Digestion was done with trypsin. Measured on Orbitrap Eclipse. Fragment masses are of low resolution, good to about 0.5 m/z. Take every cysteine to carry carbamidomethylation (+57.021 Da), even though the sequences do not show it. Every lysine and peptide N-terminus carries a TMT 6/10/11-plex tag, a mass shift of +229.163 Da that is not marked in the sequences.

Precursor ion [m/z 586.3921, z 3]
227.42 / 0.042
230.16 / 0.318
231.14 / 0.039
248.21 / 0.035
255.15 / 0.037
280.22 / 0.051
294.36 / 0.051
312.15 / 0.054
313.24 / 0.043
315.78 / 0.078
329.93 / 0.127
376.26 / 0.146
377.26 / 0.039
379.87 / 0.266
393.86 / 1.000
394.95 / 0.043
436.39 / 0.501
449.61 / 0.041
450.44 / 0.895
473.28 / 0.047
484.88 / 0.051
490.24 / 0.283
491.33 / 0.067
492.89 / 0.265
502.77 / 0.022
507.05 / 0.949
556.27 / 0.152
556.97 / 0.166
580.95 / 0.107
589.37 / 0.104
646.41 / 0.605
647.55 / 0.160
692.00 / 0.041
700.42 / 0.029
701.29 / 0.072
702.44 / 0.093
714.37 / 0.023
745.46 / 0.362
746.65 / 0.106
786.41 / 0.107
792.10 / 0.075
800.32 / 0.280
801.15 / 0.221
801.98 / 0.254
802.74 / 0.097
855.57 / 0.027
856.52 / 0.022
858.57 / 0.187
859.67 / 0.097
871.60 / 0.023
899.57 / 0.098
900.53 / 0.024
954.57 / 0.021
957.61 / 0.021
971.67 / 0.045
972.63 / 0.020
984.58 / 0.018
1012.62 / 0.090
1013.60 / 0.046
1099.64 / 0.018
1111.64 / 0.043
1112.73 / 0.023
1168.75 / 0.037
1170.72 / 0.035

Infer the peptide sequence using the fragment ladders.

Precursor record: m/z 586.3921 | charge 3+ | neutral mass 1756.154 Da.

y ladder, starting at 19.018 for water plus a proton, read from the C-terminus:
y1 376.26: +357.24 = K(+229.16)
y2 490.24: +113.98 = N
y3 589.37: +99.13 = V
y4 646.41: +57.04 = G
y5 745.46: +99.05 = V
y6 858.57: +113.11 = L/I
y7 971.67: +113.10 = L/I
y8 1099.64: +127.97 = Q
y9 1170.72: +71.08 = A
Gap between the last y ion and the whole peptide (MH+): 586.44 = K(+229.16) with the terminal +229.16

b series, reading in from the N-terminus, initial value a proton (1.007):
b? 786.41: +785.40 = residues not identified by this step
b? 899.57: +113.16 = L/I
b? 1012.62: +113.05 = L/I
b? 1111.64: +99.02 = V
b? 1168.75: +57.11 = G
End of the b ladder to MH+ - H2O: 570.40 = residues not identified by this step

Record: peptide KAQILVGVNK, matched; mass 1756.154 Da, calculated. The ladders do not distinguish L from I.

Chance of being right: 99%
Annotated peaks: 294.36 = b1++, 329.93 = b2++, 376.26 = y1, 377.26 = y1 isotope, 393.86 = b3++, 450.44 = b4++, 473.28 = y2-NH3, 490.24 = y2, 491.33 = y2 isotope, 507.05 = b5++, 556.27 = b6++, 589.37 = y3, 646.41 = y4, 647.55 = y4 isotope, 745.46 = y5, 746.65 = y5 isotope, 786.41 = b3, 858.57 = y6, 859.67 = y6 isotope, 871.60 = a4, 899.57 = b4, 900.53 = b4 isotope, 954.57 = y7-NH3, 971.67 = y7, 972.63 = y7 isotope, 1012.62 = b5, 1013.60 = b5 isotope, 1099.64 = y8, 1111.64 = b6, 1112.73 = b6 isotope, 1168.75 = b7, 1170.72 = y9